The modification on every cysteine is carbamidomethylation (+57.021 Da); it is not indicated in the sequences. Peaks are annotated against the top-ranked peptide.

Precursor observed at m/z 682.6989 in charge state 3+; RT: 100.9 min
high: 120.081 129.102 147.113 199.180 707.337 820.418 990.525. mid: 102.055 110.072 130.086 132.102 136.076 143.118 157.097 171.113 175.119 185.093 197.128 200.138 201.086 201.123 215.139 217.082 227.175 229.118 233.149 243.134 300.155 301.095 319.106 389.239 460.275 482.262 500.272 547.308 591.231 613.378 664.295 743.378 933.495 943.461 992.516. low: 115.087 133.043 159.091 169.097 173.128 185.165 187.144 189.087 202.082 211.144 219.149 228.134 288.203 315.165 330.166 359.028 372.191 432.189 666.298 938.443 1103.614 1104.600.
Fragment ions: y1 147.113; y3 389.239; y4 460.275; y5 547.308; y6 707.337; y7 820.418; y8 933.495; y9 990.525; y10 1103.614; b2 227.175; b5 500.272; b9 943.461; y1-H2O 129.102; y1-NH3 130.086; b5-H2O 482.262; a2 199.180; LAD internal 300.155; CSA-H2O internal 301.095; SIN internal 315.165; CSA internal 319.106; SEI internal 330.166; LCSA internal 432.189; imm(E) 102.055; imm(C(cam)) 133.043
Likeliest peptide: ILADSINSEIGILCSALQ[Deamidated]K, 0.99
Elemental formula: C88H152N22O31S; Theoretical neutral mass: 2045.0715 Da; Error: +1.7 ppm; Intensity explained: 48%; Source protein: Phenylalanine-4-hydroxylase (PAH, P00439); Position in protein: 432-450; Taxon: Homo sapiens; Observed mass: 2045.075 Da; Order taken from the database: A3-S5, I6-E9, L17-Q18

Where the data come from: The sample under study is from Homo sapiens. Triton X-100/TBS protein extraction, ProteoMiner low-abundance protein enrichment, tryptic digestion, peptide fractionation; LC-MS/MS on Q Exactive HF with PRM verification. Sample conditions: material: liver tissue; method: LC-MS/MS, Q Exactive HF. For digestion, trypsin was used. Fragmentation by HCD.